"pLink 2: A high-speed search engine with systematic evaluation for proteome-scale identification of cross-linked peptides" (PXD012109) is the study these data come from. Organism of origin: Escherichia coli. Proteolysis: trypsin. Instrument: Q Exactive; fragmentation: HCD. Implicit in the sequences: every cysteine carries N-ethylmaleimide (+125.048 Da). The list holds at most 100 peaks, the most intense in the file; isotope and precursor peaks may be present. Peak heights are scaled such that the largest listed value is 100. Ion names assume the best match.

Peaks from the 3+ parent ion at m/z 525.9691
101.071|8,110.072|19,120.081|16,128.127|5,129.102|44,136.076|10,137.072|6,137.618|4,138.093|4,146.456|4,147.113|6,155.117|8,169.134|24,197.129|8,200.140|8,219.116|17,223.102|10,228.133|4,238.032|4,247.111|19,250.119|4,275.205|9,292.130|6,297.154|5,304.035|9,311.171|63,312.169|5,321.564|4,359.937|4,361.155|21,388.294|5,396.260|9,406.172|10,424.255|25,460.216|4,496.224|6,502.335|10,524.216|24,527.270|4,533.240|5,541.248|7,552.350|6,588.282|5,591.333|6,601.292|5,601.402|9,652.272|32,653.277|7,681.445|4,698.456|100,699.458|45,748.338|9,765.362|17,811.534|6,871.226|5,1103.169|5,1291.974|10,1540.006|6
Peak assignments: 101.071 -> imm Q, 129.102 -> y1-H2O, 136.076 -> imm Y, 147.113 -> y1, 169.134 -> internal-PV-CO, 197.129 -> internal-PV, 200.140 -> internal-NL-CO, 219.116 -> a2, 228.133 -> internal-NL, 247.111 -> b2, 275.205 -> y2, 292.130 -> internal-YQ, 297.154 -> b3-CH4SO, 311.171 -> internal-PVN, 361.155 -> b3, 388.294 -> y3, 406.172 -> internal-NYQ, 424.255 -> internal-IPVN, 460.216 -> b4-CH4SO, 496.224 -> a4, 502.335 -> y4, 524.216 -> b4, 552.350 -> internal-PVNLK, 588.282 -> b5-CH4SO, 601.402 -> y5, 652.272 -> b5, 653.277 -> b5 13C, 698.456 -> y6, 699.458 -> y6 13C, 748.338 -> b6-NH3, 765.362 -> b6, 811.534 -> y7
Candidate peptides:
* M[+15.9949]VNYQLIPVNLKK 0.99
Modified residues: oxidation on M1; Elemental formula: C72H122N18O19S; Mass error: +0.0 ppm; Matched intensity: 77%; Bonds covered: 11 of 12; Protein: Protein UshA (ushA, P07024); Protein positions: 309-321; Protein's organism: Escherichia coli; Neutral mass: 1574.885 Da; Order taken from the database: M1-V2